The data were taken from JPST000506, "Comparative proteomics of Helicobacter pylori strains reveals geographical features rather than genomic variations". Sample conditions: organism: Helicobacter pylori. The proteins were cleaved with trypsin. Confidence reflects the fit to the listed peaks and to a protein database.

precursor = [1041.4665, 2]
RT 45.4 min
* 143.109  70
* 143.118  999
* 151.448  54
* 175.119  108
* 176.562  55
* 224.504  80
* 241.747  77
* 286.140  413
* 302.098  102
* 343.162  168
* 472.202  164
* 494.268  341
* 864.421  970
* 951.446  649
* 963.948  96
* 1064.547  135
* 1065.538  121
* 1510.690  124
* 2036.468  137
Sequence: [Carbamidomethyl]-IDGETNTDDLSPASDAFTR
Confidence: low
Measured neutral mass: 2080.918 Da
Ions assigned:
* 143.109  70 [?]
* 143.118  999 [a1]
* 151.448  54 [?]
* 175.119  108 [y1]
* 176.562  55 [?]
* 224.504  80 [?]
* 241.747  77 [?]
* 286.140  413 [b2]
* 302.098  102 [internal DGE]
* 343.162  168 [b3]
* 472.202  164 [b4]
* 494.268  341 [y4]
* 864.421  970 [y8]
* 951.446  649 [y9]
* 963.948  96 [?]
* 1064.547  135 [y10]
* 1065.538  121 [?]
* 1510.690  124 [?]
* 2036.468  137 [?]